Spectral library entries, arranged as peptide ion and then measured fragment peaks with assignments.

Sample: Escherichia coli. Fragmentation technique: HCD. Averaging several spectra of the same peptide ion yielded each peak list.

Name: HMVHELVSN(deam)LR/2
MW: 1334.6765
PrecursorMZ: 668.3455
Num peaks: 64
110.072 447 imm(H)
129.102 133
130.086 45
136.075 66
147.113 86
171.149 137
175.119 217 y1
193.108 333
199.145 147
199.180 231
202.082 51
211.009 112
227.175 269
241.112 112 a2
269.106 526 b2
272.172 88
288.202 999 y2
324.129 45
340.259 62
350.164 298 b3-H2O
359.028 191
361.026 52
368.174 204 b3
396.168 54
484.763 96 y8(2+)
490.262 51 y4
505.233 68 b4
509.285 71
563.313 49
589.331 52 y5
599.817 66 y10(2+)
634.276 78 b5
650.348 145
659.343 60 p-H2O(2+)
702.418 102 y6
708.329 79
721.382 87
726.297 201
747.358 64 b6
768.345 46
776.858 238
830.475 61
831.461 152 y7
833.399 176
835.427 113
846.425 68 b7
849.437 55
855.342 53
889.941 149
946.478 71
963.479 97
964.465 63
967.531 113
968.517 331 y8
1035.485 53
1040.421 182
1048.488 155 b9
1066.604 114
1067.587 374 y9
1092.527 56
1139.483 137
1198.628 86 y10
1229.589 54
1344.616 45
How sure: firm

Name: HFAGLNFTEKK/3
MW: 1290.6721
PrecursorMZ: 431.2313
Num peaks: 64
98.986 52
102.056 41 imm(E)
110.072 721 imm(H)
116.072 53
120.082 999 imm(F)
120.092 33
129.103 560 y1-H2O
130.087 145 y1-NH3
136.077 35
138.067 32
141.103 47
147.114 187 y1
157.135 41
166.062 30
169.135 36
175.120 86
185.130 35
191.120 40 internal FA-CO
200.140 79
209.106 44
219.114 39 internal FA
233.134 43
233.166 33
234.126 34
238.126 39
240.136 128
257.142 152 a2
257.200 35 y2-H2O
275.210 182 y2
276.137 37 internal FAG
281.643 34
285.136 360 b2
287.056 42
302.050 38
338.167 61 b3-H2O
343.018 31
344.181 43
344.979 50
356.172 90 b3
361.029 175
385.201 36 a4
386.243 60 y3-H2O
399.755 36
404.257 69 y3
413.196 490 b4
415.042 35
425.560 55 p-NH3(3+)
436.273 30
475.249 34
484.234 30
492.312 38
492.813 70
498.286 138 a5
505.303 231 y4
526.282 252 b5
535.303 39
562.277 34
634.357 41 y5-H2O
640.324 182 b6
641.318 36 b6 isotope
652.370 159 y5
749.389 52 y6-NH3
766.411 67 y6
893.464 32
How sure: firm

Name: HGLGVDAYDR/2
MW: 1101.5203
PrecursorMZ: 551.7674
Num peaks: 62
120.081 94
122.071 32
129.102 233
130.086 59
130.097 31
133.043 28
136.076 176 imm(Y)
138.066 50
143.118 43
147.113 80
150.066 47
155.082 30
157.109 36 y1-H2O
158.093 176 y1-NH3
167.093 175 a2
169.098 41
173.129 83
175.119 999 y1
178.062 68
186.124 29
195.088 753 b2
201.124 33
212.104 36
215.115 27
216.135 37
228.135 29 internal GLG
230.114 30
240.097 88
241.130 34
249.160 88
251.150 93
259.140 317
260.197 37
273.120 57 y2-NH3
276.168 54
277.155 77
290.162 283 b3-H2O
299.065 56
305.163 36
308.172 126 b3
365.193 42 b4
385.659 31
423.199 43
436.272 49
505.221 52
518.266 33
520.231 30
524.247 401 y4
535.284 139
542.758 48 p-H2O(2+)
572.353 42
579.291 52 b6
639.281 75
685.438 30
686.443 50
704.343 48
738.343 37 y6
795.365 319 y7
908.448 256 y8
948.444 29 y9-NH3
965.469 595 y9
973.556 113
How sure: firm

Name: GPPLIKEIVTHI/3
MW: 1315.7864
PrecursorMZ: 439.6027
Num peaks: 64
97.471 48
101.071 27
102.055 28 imm(E)
110.071 309 imm(H)
120.081 199
127.086 999 a2
129.102 231
155.081 357 b2
169.133 236
175.118 62
183.112 32 internal VT-H2O
183.149 279 internal PL-CO
185.164 36 internal IV-CO
197.128 289
199.180 44 internal LI-CO
201.123 37 internal VT
211.144 401 internal PL
213.159 29 internal IV
223.154 31
227.103 24
227.176 41 internal LI
239.113 49 internal TH
242.185 46 internal IK
243.133 81 internal EI
251.149 42 y2-H2O
253.092 28
254.150 16
269.160 197 y2
309.120 22
310.212 196
324.227 71 internal PLI
326.169 28
365.218 17 b4
367.226 47
370.208 121 y3
381.685 54
385.192 22
385.238 60
403.209 177
403.261 63
404.250 17
411.259 43
412.216 17
420.254 63 y7(2+)
421.230 50
421.282 45 internal PPLI
422.288 46
469.275 69 y4
502.318 39
516.317 51
525.321 59
534.741 18
581.366 34 internal PLIKE
581.861 199 y10(2+)
582.362 220 y5
591.282 16
708.399 25
711.402 109 y6
738.398 25
793.509 35
821.483 58 y7-H2O
839.493 136 y7
894.563 37
952.581 98 y8
How sure: firm

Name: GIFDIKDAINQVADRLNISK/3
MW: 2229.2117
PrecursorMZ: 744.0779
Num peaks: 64
171.114 569 b2
175.120 93
183.151 113
201.125 121 internal IS
212.105 232
213.126 111
215.141 132
216.136 143 y2-H2O
229.156 999
234.146 571 y2
242.188 127 internal IK
243.111 118 internal NQ
244.132 151 internal KD
263.104 269 internal FD
263.141 98
318.183 137 b3
347.231 101 y3
360.194 652
365.735 165 y6(2+)
433.211 539 b4
440.253 209
506.267 105
518.301 151 a5
534.219 112
546.296 155 b5
563.276 102
600.015 138
619.313 97
629.359 131 y11(2+)
638.359 138 y17(3+)
645.808 161
670.359 97
687.380 522 y18(3+)
721.415 205 y13(2+)
726.411 128
730.466 149 y6
738.412 146 p-NH3(3+)
741.857 97
777.375 162
778.928 569 y14(2+)
789.422 124 b7
816.441 112
834.465 196 y15-NH3(2+)
842.976 808 y15(2+)
845.493 149 y7
857.455 99
860.457 205 b8
899.516 468 y16(2+)
916.530 641 y8
942.521 358
943.008 267
948.515 139 y17-NH3(2+)
957.034 358 y17(2+)
973.542 185 b9
999.051 90 b18(2+)
999.557 121 b18(2+) isotope
1015.596 313 y9
1022.059 113 y18-NH3(2+)
1030.567 438 y18(2+)
1047.512 108
1087.582 105 b10
1105.554 96
1143.658 114 y10
1257.700 222 y11
How sure: firm